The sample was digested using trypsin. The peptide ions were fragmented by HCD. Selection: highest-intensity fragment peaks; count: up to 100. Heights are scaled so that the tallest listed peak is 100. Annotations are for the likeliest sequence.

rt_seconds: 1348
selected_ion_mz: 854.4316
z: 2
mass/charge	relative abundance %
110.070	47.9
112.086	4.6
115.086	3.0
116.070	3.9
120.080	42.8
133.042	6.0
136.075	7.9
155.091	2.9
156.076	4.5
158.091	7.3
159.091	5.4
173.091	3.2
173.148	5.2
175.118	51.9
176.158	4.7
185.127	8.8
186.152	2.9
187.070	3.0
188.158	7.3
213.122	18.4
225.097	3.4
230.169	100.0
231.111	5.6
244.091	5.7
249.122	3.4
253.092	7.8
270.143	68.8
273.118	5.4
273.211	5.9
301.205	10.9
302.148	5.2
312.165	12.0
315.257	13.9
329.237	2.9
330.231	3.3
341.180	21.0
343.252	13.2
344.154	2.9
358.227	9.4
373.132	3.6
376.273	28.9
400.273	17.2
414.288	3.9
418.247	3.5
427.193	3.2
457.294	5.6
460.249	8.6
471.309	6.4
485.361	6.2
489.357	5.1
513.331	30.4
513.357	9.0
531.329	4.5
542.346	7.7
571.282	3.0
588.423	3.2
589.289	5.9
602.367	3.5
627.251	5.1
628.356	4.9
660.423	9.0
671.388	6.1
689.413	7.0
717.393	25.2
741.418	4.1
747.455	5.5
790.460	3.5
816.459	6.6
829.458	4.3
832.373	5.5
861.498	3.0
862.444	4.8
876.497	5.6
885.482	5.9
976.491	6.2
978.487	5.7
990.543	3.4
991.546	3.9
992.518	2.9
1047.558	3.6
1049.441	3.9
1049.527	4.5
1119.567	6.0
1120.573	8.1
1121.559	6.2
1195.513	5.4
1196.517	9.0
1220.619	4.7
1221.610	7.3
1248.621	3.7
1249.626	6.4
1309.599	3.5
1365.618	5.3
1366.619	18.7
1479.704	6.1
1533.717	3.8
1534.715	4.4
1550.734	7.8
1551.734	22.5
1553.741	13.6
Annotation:
175.118 y1
460.249 y4
589.289 y5
832.373 y7
1195.513 y10
1365.618 y12
343.252 b1
400.273 b2
513.357 b3
660.423 b4
747.455 b5
876.497 b6
990.543 b7
1248.621 b9
158.091 y1-NH3
273.118 y2-NH3
344.154 y3-NH3
571.282 y5-H2O
315.257 a1
485.361 a3
1220.619 a9
373.132 internal-ENE
112.086 R-NH3 immonium
120.080 F immonium
230.169 whole tag
991.546 b7 isotope
Top candidate: (tmt)-IGIFSENEEVADR (confident)
Modifications: a TMT 6/10/11-plex tag on the N-terminus; Calculated monoisotopic mass: 1706.8678 Da; Error: -11.2 ppm; Bonds covered: 10 of 12; Observed mass: 1706.849 Da; Residues the ladder does not order: V10-D12